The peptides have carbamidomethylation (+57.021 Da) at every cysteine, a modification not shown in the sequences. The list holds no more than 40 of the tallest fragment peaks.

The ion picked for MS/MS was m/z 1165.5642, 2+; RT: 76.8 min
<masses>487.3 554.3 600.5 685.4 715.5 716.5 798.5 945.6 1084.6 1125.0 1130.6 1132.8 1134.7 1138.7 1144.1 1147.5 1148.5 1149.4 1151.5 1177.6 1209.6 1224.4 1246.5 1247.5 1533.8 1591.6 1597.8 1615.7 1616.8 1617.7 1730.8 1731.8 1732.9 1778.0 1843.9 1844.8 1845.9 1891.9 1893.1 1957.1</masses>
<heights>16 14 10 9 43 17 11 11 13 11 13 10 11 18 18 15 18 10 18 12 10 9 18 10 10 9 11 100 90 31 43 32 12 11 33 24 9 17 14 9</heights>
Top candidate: YPLIIDPSGQATEFIMN[Deamidated]EYK (0.95)
Modified residues: deamidation on N17
Monoisotopic mass: 2329.1188 Da
Explained intensity: 68%
Backbone bonds with an ion: 10 of 19
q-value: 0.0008
Explained peaks: 487.3: b4+, 554.3: y4+, 600.5: b5+, 685.4: y5+, 715.5: b6+, 798.5: y6+, 945.6: y7+, 1084.6: b10+, 1138.7: b11-NH3+, 1246.5: y10+, 1247.5: y10+ isotope, 1597.8: y14-H2O+, 1615.7: y14+, 1616.8: y14+ isotope, 1730.8: y15+, 1731.8: y15+ isotope, 1843.9: y16+, 1844.8: y16+ isotope, 1891.9: b17+, 1893.1: b17+ isotope, 1957.1: y17+

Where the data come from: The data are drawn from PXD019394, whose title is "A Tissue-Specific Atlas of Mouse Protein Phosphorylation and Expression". organism=Mus musculus. Recorded for this sample: run type: fraction series; material: brain; extract: whole proteome, in-gel tryptic digest; fraction: 1. Protease for the digest: trypsin. Instrument used: LTQ Orbitrap. Fragmentation used: CID. MS2 resolution: low (0.5 m/z tolerance).